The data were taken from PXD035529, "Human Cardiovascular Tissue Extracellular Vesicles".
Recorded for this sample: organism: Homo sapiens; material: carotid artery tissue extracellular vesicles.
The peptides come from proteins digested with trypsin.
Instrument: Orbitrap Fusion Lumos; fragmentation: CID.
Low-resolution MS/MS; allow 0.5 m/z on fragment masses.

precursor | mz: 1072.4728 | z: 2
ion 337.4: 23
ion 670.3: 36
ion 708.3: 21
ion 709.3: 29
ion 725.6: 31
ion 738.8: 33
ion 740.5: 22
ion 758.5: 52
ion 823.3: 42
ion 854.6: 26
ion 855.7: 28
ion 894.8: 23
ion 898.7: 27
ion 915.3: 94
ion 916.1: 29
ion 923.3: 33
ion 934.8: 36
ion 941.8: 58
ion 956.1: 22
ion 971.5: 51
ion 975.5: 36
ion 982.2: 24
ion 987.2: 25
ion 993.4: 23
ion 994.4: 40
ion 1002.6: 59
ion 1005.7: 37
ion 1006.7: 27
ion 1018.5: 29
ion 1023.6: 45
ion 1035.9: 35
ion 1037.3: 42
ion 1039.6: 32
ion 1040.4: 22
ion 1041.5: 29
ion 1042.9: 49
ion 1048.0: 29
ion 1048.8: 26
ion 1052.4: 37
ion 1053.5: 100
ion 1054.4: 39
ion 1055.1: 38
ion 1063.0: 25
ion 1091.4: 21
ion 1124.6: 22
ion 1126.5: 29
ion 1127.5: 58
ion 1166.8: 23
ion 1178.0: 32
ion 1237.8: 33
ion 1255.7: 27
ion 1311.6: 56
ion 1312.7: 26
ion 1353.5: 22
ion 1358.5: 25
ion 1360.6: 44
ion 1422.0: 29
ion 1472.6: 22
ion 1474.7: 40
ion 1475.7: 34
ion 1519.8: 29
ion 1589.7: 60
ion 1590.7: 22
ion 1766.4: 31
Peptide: APEAWDYGQGFVNEEM[Dioxidation]IR [0.35]
Neutral mass: 2142.931 Da
Ion assignments: 1589.7 y13; 1311.6 y11; 823.3 y6; 1474.7 y12; 670.3 b6; 1475.7 y12 13C; 1126.5 y9; 709.3 y5; 1018.5 b9; 1312.7 y11 13C; 1590.7 y13 13C